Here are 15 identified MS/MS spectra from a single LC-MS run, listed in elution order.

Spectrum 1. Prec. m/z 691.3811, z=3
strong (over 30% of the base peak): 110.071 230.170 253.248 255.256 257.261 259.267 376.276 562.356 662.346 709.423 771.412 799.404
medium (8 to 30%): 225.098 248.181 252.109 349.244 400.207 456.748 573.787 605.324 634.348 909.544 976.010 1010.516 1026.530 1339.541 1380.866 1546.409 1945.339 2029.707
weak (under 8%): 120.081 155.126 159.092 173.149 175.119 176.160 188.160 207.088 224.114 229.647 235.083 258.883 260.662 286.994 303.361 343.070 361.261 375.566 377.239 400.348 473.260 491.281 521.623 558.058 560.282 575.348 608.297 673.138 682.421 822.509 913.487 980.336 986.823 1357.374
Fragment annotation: [(376.276, "y1"), (562.356, "y2"), (709.423, "y3"), (822.509, "y4"), (909.544, "y5"), (377.239, "b1"), (491.281, "b2"), (605.324, "b4"), (662.346, "b5"), (799.404, "b6"), (400.207, "b6^2"), (456.748, "b7^2"), (1026.530, "b8"), (573.787, "b9-NH3^2"), (349.244, "a1"), (634.348, "a5"), (771.412, "a6"), (252.109, "int GGH"), (110.071, "Imm-H"), (120.081, "Imm-F"), (159.092, "Imm-W"), (230.170, "whole tag")]
Rank 1: (+229.16)-FNGGGHINHSIFWK(+229.16)
Assignment confidence: 0.99

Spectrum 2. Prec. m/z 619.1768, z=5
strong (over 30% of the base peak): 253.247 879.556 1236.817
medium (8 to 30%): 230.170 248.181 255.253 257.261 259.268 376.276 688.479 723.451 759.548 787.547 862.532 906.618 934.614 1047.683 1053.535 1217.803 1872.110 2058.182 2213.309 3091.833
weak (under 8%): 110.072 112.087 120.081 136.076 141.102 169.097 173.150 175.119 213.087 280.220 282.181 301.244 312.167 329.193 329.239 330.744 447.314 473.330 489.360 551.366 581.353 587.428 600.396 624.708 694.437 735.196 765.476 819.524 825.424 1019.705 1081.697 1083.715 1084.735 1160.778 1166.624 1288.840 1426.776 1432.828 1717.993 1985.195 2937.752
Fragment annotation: [(175.119, "y1"), (329.193, "y3"), (879.556, "y8"), (1432.828, "y13"), (587.428, "b1"), (688.479, "b2"), (787.547, "b3"), (934.614, "b4"), (1160.778, "b6"), (1217.803, "b7"), (1288.840, "b8"), (1872.110, "b13"), (624.708, "b13^3"), (1985.195, "b14"), (2213.309, "b16"), (312.167, "y3-NH3"), (581.353, "y5-NH3"), (694.437, "y6-NH3"), (765.476, "y7-NH3"), (862.532, "y8-NH3"), (600.396, "b7-H2O^2"), (759.548, "a3"), (906.618, "a4"), (3091.833, "prec"), (141.102, "int PA-CO"), (169.097, "int PA"), (213.087, "int PD"), (282.181, "int PAL"), (551.366, "int PALLR"), (112.087, "Imm-R-NH3"), (120.081, "Imm-F"), (230.170, "whole tag")]
Rank 1: (+229.16)-K(+229.16)TVFIIGATNRPDIIDPALLRPGR
Assignment confidence: 0.99

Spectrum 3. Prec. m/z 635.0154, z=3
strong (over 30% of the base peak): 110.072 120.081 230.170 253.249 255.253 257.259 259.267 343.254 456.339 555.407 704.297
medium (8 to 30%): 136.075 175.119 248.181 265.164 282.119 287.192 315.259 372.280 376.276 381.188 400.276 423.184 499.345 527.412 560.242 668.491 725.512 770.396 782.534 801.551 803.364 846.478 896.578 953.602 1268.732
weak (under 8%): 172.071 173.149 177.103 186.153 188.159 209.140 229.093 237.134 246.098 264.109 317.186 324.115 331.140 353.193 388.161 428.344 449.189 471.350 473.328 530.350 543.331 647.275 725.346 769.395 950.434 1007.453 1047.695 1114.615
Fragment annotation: [(175.119, "y1"), (324.115, "y2"), (423.184, "y3"), (560.242, "y4"), (647.275, "y5"), (704.297, "y6"), (803.364, "y7"), (950.434, "y8"), (1007.453, "y9"), (343.254, "b1"), (456.339, "b2"), (555.407, "b3"), (668.491, "b4"), (725.512, "b5"), (782.534, "b6"), (896.578, "b7"), (953.602, "b8"), (315.259, "a1"), (428.344, "a2"), (527.412, "a3"), (172.071, "int GN"), (209.140, "int HV-CO"), (229.093, "int GGN"), (237.134, "int HV"), (264.109, "int GSH-H2O"), (282.119, "int GSH"), (381.188, "int VGSH"), (110.072, "Imm-H"), (120.081, "Imm-F"), (230.170, "whole tag")]
Rank 1: [+229.1629]-LLVLGGNGFVGSHVC[+45.9877]R
Assignment confidence: 0.90

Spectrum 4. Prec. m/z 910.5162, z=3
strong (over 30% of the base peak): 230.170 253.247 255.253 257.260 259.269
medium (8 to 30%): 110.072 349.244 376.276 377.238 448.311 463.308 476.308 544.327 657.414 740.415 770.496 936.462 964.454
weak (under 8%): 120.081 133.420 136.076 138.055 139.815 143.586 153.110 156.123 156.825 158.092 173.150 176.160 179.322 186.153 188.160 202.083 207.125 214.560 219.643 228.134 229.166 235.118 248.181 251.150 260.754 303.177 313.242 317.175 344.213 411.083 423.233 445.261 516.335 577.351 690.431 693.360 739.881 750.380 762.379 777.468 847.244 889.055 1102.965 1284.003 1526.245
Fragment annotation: [(376.276, "y1"), (690.431, "y5"), (777.468, "y6"), (344.213, "b1"), (445.261, "b2"), (544.327, "b3"), (657.414, "b4"), (770.496, "b5"), (516.335, "a3"), (110.072, "Imm-H"), (230.170, "whole tag")]
Rank 1: (+229.16)-NTVIIM(+15.99)TSNLGAEHLLSGLSGK(+229.16)
Assignment confidence: 0.85

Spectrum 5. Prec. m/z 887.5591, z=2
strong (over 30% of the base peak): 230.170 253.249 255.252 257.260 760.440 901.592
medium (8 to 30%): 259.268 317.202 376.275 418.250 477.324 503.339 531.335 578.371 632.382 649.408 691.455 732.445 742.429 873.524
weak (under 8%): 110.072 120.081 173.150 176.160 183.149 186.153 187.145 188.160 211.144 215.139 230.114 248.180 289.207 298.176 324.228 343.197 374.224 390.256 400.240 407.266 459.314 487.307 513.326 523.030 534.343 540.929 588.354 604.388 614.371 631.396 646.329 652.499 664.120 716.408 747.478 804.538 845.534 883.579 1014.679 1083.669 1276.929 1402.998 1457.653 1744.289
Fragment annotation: [(376.275, "y1"), (477.324, "y2"), (578.371, "y3"), (691.455, "y4"), (804.538, "y5"), (901.592, "y6"), (1014.679, "y7"), (317.202, "b1"), (418.250, "b2"), (531.335, "b3"), (632.382, "b4"), (760.440, "b5"), (873.524, "b6"), (1083.669, "b8"), (459.314, "y2-H2O"), (883.579, "y6-H2O"), (400.240, "b2-H2O"), (513.326, "b3-H2O"), (614.371, "b4-H2O"), (742.429, "b5-H2O"), (289.207, "a1"), (390.256, "a2"), (503.339, "a3"), (604.388, "a4"), (732.445, "a5"), (845.534, "a6"), (183.149, "int IP-CO"), (187.145, "int TL-CO"), (211.144, "int IP"), (215.139, "int TL"), (230.114, "int TQ"), (324.228, "int IPL"), (343.197, "int LTQ"), (230.170, "whole tag")]
Rank 1: (+229.16)-STLTQIPLLTTK(+229.16)
Assignment confidence: 0.99

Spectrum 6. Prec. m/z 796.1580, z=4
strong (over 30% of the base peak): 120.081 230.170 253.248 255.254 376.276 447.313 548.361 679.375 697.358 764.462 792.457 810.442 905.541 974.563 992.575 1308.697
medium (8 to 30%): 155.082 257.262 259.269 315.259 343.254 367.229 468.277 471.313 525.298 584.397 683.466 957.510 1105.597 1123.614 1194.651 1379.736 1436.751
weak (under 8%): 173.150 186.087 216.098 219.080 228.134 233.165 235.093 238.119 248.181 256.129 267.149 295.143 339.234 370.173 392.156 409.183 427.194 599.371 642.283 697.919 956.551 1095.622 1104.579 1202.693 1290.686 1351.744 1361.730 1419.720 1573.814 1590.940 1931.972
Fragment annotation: [(376.276, "y1"), (447.313, "y2"), (548.361, "y3"), (697.358, "y4"), (810.442, "y5"), (957.510, "y6"), (1104.579, "y7"), (367.229, "b1"), (468.277, "b2"), (525.298, "b3"), (679.375, "b5"), (792.457, "b6"), (905.541, "b7"), (992.575, "b8"), (1123.614, "b9"), (1194.651, "b10"), (1308.697, "b11"), (1379.736, "b12"), (1436.751, "b13"), (974.563, "b8-H2O"), (1105.597, "b9-H2O"), (1290.686, "b11-H2O"), (1361.730, "b12-H2O"), (1419.720, "b13-NH3"), (1573.814, "b15-NH3"), (1931.972, "b19-H2O"), (339.234, "a1"), (764.462, "a6"), (1095.622, "a9"), (1351.744, "a12"), (155.082, "int GP"), (186.087, "int AN"), (216.098, "int TN"), (219.080, "int SM"), (238.119, "int TGP-H2O"), (256.129, "int TGP"), (267.149, "int FF-CO"), (295.143, "int FF"), (370.173, "int PGTN"), (427.194, "int PGTNG"), (120.081, "Imm-F"), (230.170, "whole tag")]
Rank 1: [+229.1629]-HTGPGILSMANAGPGTNGSQFFIC[+45.9877]TAK[+229.1629]
Assignment confidence: 0.90

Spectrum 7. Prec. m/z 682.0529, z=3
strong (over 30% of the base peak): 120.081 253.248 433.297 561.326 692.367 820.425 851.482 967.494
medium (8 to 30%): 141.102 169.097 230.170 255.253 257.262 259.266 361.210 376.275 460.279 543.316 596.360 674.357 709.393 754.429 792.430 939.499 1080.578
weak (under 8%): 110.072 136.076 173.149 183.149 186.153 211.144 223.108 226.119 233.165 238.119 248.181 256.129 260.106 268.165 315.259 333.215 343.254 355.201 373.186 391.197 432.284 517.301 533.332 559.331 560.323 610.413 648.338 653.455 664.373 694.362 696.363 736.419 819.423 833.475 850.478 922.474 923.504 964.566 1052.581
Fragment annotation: [(376.275, "y1"), (433.297, "y2"), (596.360, "y3"), (754.429, "y5"), (851.482, "y6"), (964.566, "y7"), (361.210, "b1"), (460.279, "b2"), (561.326, "b3"), (692.367, "b4"), (820.425, "b5"), (967.494, "b6"), (1080.578, "b7"), (736.419, "y5-H2O"), (833.475, "y6-H2O"), (543.316, "b3-H2O"), (674.357, "b4-H2O"), (333.215, "a1"), (432.284, "a2"), (533.332, "a3"), (664.373, "a4"), (792.430, "a5"), (939.499, "a6"), (1052.581, "a7"), (141.102, "int PA-CO"), (169.097, "int PA"), (183.149, "int LP-CO"), (211.144, "int LP"), (238.119, "int PAS-H2O"), (256.129, "int PAS"), (260.106, "int MQ"), (120.081, "Imm-F"), (136.076, "Imm-Y"), (230.170, "whole tag")]
Rank 1: (+229.16)-MVTMQFILPASYGK(+229.16)
Assignment confidence: 0.99

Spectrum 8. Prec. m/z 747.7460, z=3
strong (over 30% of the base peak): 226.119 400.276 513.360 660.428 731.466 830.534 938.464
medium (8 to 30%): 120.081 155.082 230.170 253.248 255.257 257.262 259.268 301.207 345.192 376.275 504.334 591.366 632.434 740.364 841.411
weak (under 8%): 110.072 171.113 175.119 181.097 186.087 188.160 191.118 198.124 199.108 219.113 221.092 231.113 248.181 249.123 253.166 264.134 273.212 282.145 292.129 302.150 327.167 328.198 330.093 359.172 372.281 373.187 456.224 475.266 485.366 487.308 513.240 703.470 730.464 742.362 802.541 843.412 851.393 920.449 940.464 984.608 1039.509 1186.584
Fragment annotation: [(376.275, "y1"), (504.334, "y2"), (591.366, "y3"), (740.364, "y4"), (841.411, "y5"), (938.464, "y6"), (1039.509, "y7"), (1186.584, "y8"), (301.207, "b1"), (400.276, "b2"), (513.360, "b3"), (660.428, "b4"), (731.466, "b5"), (830.534, "b6"), (984.608, "b8"), (487.308, "y2-NH3"), (920.449, "y6-H2O"), (273.212, "a1"), (372.281, "a2"), (485.366, "a3"), (632.434, "a4"), (703.470, "a5"), (802.541, "a6"), (155.082, "int PG"), (171.113, "int AV"), (181.097, "int TP-H2O"), (191.118, "int FA-CO"), (199.108, "int TP"), (219.113, "int FA"), (226.119, "int PGA"), (231.113, "int FT-H2O"), (249.123, "int FT"), (373.187, "int PGAF"), (120.081, "Imm-F"), (230.170, "whole tag")]
Rank 1: [+229.1629]-AVLFAVPGAFTPTC[+45.9877]SQK[+229.1629]
Assignment confidence: 0.90

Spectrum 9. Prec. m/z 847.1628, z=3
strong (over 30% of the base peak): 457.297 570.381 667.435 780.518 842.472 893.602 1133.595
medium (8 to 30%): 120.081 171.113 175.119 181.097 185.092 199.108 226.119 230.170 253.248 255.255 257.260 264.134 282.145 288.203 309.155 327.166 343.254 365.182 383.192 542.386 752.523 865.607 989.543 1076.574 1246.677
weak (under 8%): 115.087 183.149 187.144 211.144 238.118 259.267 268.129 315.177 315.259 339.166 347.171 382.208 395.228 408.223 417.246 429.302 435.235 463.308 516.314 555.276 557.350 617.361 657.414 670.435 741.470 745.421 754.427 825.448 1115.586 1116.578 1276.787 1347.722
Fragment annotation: [(175.119, "y1"), (288.203, "y2"), (417.246, "y3"), (516.314, "y4"), (617.361, "y5"), (745.421, "y6"), (842.472, "y7"), (989.543, "y8"), (1076.574, "y9"), (1133.595, "y10"), (1246.677, "y11"), (1347.722, "y12"), (343.254, "b1"), (457.297, "b2"), (570.381, "b3"), (667.435, "b4"), (780.518, "b5"), (893.602, "b6"), (825.448, "y7-NH3"), (1115.586, "y10-H2O"), (1116.578, "y10-NH3"), (315.259, "a1"), (429.302, "a2"), (542.386, "a3"), (752.523, "a5"), (865.607, "a6"), (171.113, "int IG"), (181.097, "int PT-H2O"), (183.149, "int LP-CO"), (199.108, "int PT"), (211.144, "int LP"), (226.119, "int PQ"), (309.155, "int PQT-H2O"), (327.166, "int PQT"), (555.276, "int PQTVE"), (120.081, "Imm-F"), (230.170, "whole tag")]
Rank 1: (+229.16)-LNLPILPTTTIGSFPQTVELR
Assignment confidence: 0.99

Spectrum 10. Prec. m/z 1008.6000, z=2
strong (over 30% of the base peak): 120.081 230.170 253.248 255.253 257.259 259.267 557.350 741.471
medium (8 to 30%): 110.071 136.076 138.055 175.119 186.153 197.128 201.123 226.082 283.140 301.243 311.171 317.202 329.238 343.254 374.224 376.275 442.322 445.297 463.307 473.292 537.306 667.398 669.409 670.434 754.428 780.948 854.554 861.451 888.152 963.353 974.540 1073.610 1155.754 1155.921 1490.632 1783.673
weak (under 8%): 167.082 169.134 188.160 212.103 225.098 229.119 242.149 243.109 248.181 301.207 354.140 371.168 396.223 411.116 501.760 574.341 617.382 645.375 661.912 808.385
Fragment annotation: [(175.119, "y1"), (1155.754, "y10"), (317.202, "b1"), (374.224, "b2"), (473.292, "b3"), (574.341, "b4"), (645.375, "b5"), (861.451, "b7"), (974.540, "b8"), (1073.610, "b9"), (445.297, "a3"), (617.382, "a5"), (230.170, "whole tag")]
Rank 1: (+229.16)-SGVTATDLVLTVTQILR
Assignment confidence: 0.90

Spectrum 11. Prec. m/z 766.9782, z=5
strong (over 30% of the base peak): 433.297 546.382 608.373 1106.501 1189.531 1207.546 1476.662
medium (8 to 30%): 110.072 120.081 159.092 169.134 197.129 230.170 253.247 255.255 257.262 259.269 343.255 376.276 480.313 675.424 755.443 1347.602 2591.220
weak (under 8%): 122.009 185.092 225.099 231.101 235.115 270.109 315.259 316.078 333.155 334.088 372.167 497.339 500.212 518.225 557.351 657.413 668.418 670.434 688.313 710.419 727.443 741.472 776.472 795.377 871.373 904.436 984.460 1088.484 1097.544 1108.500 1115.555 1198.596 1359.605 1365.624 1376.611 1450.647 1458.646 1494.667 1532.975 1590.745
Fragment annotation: [(376.276, "y1"), (433.297, "y2"), (546.382, "y3"), (675.424, "y4"), (776.472, "y5"), (343.255, "b1"), (480.313, "b2"), (608.373, "b3"), (755.443, "b4"), (904.436, "b5"), (1106.501, "b7"), (1207.546, "b8"), (1494.667, "b10"), (657.413, "y4-H2O"), (1088.484, "b7-H2O"), (1189.531, "b8-H2O"), (688.313, "b9-H2O^2"), (1476.662, "b10-H2O"), (795.377, "b11-H2O^2"), (2591.220, "b20-H2O"), (315.259, "a1"), (727.443, "a4"), (169.134, "int PV-CO"), (197.129, "int PV"), (225.099, "int SH"), (270.109, "int PGD"), (372.167, "int FSH"), (518.225, "int PGDFT"), (110.072, "Imm-H"), (120.081, "Imm-F"), (159.092, "Imm-W"), (230.170, "whole tag")]
Rank 1: [+229.1629]-LHQFC[+45.9877]SDTWTILFSHPGDFTPVC[+45.9877]TTELGK[+229.1629]
Assignment confidence: 0.90

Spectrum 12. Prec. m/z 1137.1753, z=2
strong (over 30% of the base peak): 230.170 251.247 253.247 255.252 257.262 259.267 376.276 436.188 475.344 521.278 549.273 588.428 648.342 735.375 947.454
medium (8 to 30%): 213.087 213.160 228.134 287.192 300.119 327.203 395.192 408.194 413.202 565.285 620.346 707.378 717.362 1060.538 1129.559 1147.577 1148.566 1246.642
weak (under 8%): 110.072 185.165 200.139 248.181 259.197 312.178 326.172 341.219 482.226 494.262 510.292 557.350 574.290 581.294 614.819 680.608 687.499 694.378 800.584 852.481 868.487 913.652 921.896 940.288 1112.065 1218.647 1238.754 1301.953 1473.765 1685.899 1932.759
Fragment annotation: [(376.276, "y1"), (475.344, "y2"), (588.428, "y3"), (687.499, "y4"), (800.584, "y5"), (287.192, "b1"), (436.188, "b2"), (549.273, "b3"), (648.342, "b4"), (735.375, "b5"), (947.454, "b7"), (1060.538, "b8"), (1147.577, "b9"), (1246.642, "b10"), (1473.765, "b12"), (717.362, "b5-H2O"), (1129.559, "b9-H2O"), (259.197, "a1"), (408.194, "a2"), (521.278, "a3"), (620.346, "a4"), (707.378, "a5"), (1218.647, "a10"), (185.165, "int IV-CO"), (200.139, "int LN-CO"), (213.087, "int PD"), (213.160, "int IV"), (228.134, "int LN"), (300.119, "int SPD"), (326.172, "int PDL"), (327.203, "int VLN"), (341.219, "int LNL"), (413.202, "int SPDL"), (230.170, "whole tag")]
Rank 1: [+229.1629]-GC[+45.9877]IVSPDLSVLNLVIVK[+229.1629]
Assignment confidence: 0.90

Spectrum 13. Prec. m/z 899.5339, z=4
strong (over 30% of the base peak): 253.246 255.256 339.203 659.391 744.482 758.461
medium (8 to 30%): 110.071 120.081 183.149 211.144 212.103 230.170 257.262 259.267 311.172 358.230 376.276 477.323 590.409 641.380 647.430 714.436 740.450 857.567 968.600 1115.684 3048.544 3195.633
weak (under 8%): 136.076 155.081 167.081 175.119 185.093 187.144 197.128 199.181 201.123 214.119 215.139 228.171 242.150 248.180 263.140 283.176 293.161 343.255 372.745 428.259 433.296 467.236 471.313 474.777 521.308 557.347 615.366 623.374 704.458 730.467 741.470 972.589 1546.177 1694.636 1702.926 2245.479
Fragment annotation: [(376.276, "y1"), (477.323, "y2"), (590.409, "y3"), (647.430, "y4"), (744.482, "y5"), (372.745, "y5^2"), (857.567, "y6"), (972.589, "y7"), (358.230, "b1"), (471.313, "b2"), (659.391, "b4"), (758.461, "b5"), (968.600, "b7"), (641.380, "b4-H2O"), (740.450, "b5-H2O"), (730.467, "a5"), (155.081, "int PG"), (167.081, "int SP-H2O"), (183.149, "int PI-CO"), (185.093, "int SP"), (187.144, "int LT-CO"), (197.128, "int VP"), (201.123, "int IS"), (211.144, "int PI"), (212.103, "int PN"), (214.119, "int NV"), (215.139, "int LT"), (242.150, "int IQ"), (311.172, "int PNV"), (339.203, "int PIQ"), (136.076, "Imm-Y"), (230.170, "whole tag")]
Rank 1: (+229.16)-QISTVPIQLSIYSPNVVNLTLIDLPGLTK(+229.16)
Assignment confidence: 0.90

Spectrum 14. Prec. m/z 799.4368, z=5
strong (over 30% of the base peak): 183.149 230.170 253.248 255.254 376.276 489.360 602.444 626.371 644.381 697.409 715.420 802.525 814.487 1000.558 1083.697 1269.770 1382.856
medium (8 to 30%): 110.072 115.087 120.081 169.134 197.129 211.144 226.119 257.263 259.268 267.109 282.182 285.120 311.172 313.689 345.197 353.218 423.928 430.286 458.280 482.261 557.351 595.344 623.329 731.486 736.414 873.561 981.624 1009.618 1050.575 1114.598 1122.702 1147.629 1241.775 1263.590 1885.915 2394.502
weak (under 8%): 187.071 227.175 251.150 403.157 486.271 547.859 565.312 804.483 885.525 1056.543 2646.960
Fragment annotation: [(376.276, "y1"), (489.360, "y2"), (602.444, "y3"), (731.486, "y4"), (802.525, "y5"), (873.561, "y6"), (1083.697, "y8"), (345.197, "b1"), (458.280, "b2"), (557.351, "b3"), (644.381, "b4"), (715.420, "b5"), (814.487, "b6"), (885.525, "b7"), (1000.558, "b8"), (1114.598, "b9"), (1263.590, "b10"), (1885.915, "b16"), (1056.543, "b18^2"), (626.371, "b4-H2O"), (697.409, "b5-H2O"), (430.286, "a2"), (169.134, "int PV-CO"), (183.149, "int PI-CO"), (187.071, "int AD"), (197.129, "int PV"), (211.144, "int PI"), (226.119, "int PGA"), (227.175, "int II"), (251.150, "int IH"), (282.182, "int PIA"), (311.172, "int NPV"), (353.218, "int PIAA"), (482.261, "int PIAAE"), (486.271, "int PGAFI"), (595.344, "int PIAAEI"), (623.329, "int PGAFIH"), (110.072, "Imm-H"), (120.081, "Imm-F"), (230.170, "whole tag")]
Rank 1: [+229.1629]-DLVSAVADNC[+45.9877]PGAFIHIISNPVNSTVPIAAEILK[+229.1629]
Assignment confidence: 0.90

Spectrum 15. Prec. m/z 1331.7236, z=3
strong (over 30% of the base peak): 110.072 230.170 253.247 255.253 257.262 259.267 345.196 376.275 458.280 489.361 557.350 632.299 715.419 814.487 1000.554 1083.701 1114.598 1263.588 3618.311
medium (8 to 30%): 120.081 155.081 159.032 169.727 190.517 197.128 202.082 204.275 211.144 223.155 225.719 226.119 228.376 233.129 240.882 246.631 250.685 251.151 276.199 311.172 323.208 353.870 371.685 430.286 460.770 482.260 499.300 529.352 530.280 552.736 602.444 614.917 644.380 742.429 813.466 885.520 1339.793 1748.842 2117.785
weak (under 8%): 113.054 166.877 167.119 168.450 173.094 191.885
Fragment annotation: [(376.275, "y1"), (489.361, "y2"), (602.444, "y3"), (1083.701, "y8"), (345.196, "b1"), (458.280, "b2"), (557.350, "b3"), (644.380, "b4"), (715.419, "b5"), (814.487, "b6"), (885.520, "b7"), (1000.554, "b8"), (1114.598, "b9"), (1263.588, "b10"), (1748.842, "b15"), (430.286, "a2"), (529.352, "a3"), (155.081, "int PG"), (197.128, "int PV"), (202.082, "int SN"), (211.144, "int PI"), (223.155, "int IH-CO"), (226.119, "int PGA"), (251.151, "int IH"), (311.172, "int NPV"), (482.260, "int PIAAE"), (110.072, "Imm-H"), (120.081, "Imm-F"), (230.170, "whole tag")]
Rank 1: [+229.1629]-DLVSAVADNC[+45.9877]PGAFIHIISNPVNSTVPIAAEILK[+229.1629]
Assignment confidence: 0.90

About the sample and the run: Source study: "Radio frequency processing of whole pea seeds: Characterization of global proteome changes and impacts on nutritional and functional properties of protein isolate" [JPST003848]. Sample source (organism): Lathyrus oleraceus subsp. oleraceus. Recorded for this sample: material: seed protein isolate. The digesting enzyme was trypsin. Data were collected on Q Exactive.